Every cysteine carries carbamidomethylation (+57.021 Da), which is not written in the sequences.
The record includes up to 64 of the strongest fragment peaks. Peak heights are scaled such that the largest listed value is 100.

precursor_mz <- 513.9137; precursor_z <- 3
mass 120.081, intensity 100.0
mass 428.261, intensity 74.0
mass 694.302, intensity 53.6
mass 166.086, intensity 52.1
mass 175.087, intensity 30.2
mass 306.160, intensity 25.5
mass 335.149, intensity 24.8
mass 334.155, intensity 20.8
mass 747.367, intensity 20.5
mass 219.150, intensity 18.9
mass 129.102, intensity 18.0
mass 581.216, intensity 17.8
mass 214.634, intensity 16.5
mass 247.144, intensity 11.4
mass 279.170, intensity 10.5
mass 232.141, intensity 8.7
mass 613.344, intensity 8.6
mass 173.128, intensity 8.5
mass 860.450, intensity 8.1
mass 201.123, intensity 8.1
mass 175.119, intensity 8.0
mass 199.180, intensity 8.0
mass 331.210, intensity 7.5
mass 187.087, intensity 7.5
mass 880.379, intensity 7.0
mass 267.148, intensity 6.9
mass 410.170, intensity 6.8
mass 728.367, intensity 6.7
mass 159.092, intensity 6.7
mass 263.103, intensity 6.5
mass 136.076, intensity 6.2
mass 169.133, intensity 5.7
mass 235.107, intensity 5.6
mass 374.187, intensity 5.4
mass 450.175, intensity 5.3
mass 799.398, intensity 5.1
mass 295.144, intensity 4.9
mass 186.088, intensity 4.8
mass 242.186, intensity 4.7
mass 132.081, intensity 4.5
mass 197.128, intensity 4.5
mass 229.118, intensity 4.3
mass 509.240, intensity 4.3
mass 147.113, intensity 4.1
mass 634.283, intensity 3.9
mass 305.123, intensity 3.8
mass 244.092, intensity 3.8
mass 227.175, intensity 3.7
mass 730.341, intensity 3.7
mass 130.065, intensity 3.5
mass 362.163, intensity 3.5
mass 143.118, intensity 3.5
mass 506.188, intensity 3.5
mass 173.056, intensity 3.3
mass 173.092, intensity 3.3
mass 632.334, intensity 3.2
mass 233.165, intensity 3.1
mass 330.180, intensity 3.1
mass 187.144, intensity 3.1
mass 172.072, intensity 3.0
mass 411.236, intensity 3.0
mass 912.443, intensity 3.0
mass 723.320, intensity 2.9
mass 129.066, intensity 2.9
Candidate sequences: {"VFFDMTADGQPVGR": "99%"}
Chemical formula: C68H102N18O21S; Calculated mass: 1538.7188 Da; Matched intensity: 38%; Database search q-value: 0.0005; Protein: Peptidyl-prolyl cis-trans isomerase (PSYICH_LOCUS8913, A0A9P0D042); Protein positions: 47-60; Organism: Psylliodes chrysocephalus; Neutral mass: 1538.719 Da
Annotation: [(120.081, "imm(F)"), (428.261, "y4"), (219.150, "a2"), (214.634, "y4^2"), (247.144, "b2"), (232.141, "y2"), (613.344, "y6"), (175.119, "y1"), (331.210, "y3"), (410.170, "internal FFD"), (728.367, "y7"), (509.240, "b4"), (244.092, "internal ADG"), (411.236, "y4-NH3"), (723.320, "b6-H2O")]
Looks chimeric with: FWLMDCR, charge 2, m/z 514.23; its peaks: b2 334.155, y2 335.149, y3 450.175, y4 581.216, y5 694.302, y6 880.379

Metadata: The sample under study is from Psylliodes chrysocephalus. Sample details: material: whole body, adult females (pool of 4). Digestion was done with trypsin. Setup: Q Exactive, HCD.